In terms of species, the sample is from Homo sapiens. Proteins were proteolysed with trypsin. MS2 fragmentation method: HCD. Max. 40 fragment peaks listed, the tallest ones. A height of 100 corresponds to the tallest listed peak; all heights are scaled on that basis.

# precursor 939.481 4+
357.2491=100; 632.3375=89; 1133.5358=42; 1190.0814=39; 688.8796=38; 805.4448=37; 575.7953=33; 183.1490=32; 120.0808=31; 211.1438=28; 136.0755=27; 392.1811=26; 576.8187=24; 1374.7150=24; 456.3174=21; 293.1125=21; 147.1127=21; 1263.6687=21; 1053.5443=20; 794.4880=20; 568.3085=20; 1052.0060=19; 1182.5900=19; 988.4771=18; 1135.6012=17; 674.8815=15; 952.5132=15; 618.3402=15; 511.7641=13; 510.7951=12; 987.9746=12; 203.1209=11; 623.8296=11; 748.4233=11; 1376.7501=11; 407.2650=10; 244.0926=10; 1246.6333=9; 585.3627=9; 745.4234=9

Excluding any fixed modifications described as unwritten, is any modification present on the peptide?
No modifications to list.

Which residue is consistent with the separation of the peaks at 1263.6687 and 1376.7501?
Taking the difference yields 113.0814, in agreement with leucine or isoleucine (L/I), residue mass 113.0841.

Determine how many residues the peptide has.
31 residues.

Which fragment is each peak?
y3 357.2491
b11 2+ 632.3375
y18 2+ 1133.5358
y19 2+ 1190.0814
b12 2+ 688.8796
y7 805.4448
a2 183.1490
Imm-F 120.0808
b2 211.1438
Imm-Y 136.0755
int YEV 392.1811
y4 456.3174
int YE 293.1125
y1 147.1127
b11 1263.6687
b7 794.4880
b10 2+ 568.3085
y17 2+ 1052.0060
y16 2+ isotope 988.4771
b10 1135.6012
y8 952.5132
b9 2+ 510.7951
y16 2+ 987.9746
b11-NH3 2+ 623.8296
y6 748.4233
b12 1376.7501
int DQ 244.0926
y5 585.3627
b13 2+ 745.4234

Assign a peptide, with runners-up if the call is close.
LPILRSNPEDQILYQTERYNEETFGYEVPIK, secure

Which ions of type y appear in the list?
y1, y3, y4, y5, y6, y7, y8, y16, y17, y18 and y19.

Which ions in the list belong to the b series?
b2, b7, b9, b10, b11, b12 and b13.

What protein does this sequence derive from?
Malectin (MLEC, Q14165), residues 86 to 116.

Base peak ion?
The peak at m/z 357.2491 is y3: the last 3 residues (PIK), charge 1+.